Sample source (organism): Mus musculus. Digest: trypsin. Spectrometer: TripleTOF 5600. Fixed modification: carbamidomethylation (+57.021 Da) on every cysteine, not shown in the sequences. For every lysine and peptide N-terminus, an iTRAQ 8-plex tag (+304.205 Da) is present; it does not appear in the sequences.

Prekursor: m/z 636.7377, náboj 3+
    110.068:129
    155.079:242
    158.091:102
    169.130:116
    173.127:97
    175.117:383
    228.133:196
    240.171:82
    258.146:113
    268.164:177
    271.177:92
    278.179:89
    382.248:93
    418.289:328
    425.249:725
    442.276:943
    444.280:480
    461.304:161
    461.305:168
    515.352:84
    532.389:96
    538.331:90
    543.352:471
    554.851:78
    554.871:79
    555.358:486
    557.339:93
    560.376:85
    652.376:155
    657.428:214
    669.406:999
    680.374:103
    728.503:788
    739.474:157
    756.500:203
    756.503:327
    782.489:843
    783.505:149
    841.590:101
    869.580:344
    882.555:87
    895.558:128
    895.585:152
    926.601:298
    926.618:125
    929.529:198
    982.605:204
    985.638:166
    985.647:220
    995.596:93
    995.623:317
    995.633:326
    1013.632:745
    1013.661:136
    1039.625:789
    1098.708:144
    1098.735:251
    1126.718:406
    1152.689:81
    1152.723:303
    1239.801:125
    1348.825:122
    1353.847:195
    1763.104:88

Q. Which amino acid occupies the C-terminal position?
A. R, that is, arginine.

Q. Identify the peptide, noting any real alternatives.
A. RVPVLGSLLNLPGIR 99%

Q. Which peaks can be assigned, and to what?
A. y1-NH3 at 158.091; y1 at 175.117; int. LN at 228.133; int. LGS at 258.146; int. LPG at 268.164; y2-NH3 at 271.177; y5++ at 278.179; y4-NH3 at 425.249; y4 at 442.276; b1 at 461.305; a2 at 532.389; y5-NH3 at 538.331; b2-NH3 at 543.352; b8-H2O++ at 554.871; y5 at 555.358; b2 at 560.376; y6-NH3 at 652.376; b3 at 657.428; y6 at 669.406; a4 at 728.503; b4-NH3 at 739.474; b4 at 756.503; y7 at 782.489; a5 at 841.590; b5 at 869.580; y8 at 895.585; b6 at 926.601; y9 at 982.605; a7 at 985.638; b7-H2O at 995.633; b7 at 1013.632; y10 at 1039.625; b8 at 1126.718; y11 at 1152.723; b9 at 1239.801; y13 at 1348.825; b10 at 1353.847

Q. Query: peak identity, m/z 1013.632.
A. The ion b7 gives the peak at m/z 1013.632; it corresponds to the first 7 residues (RVPVLGS), charge 1+.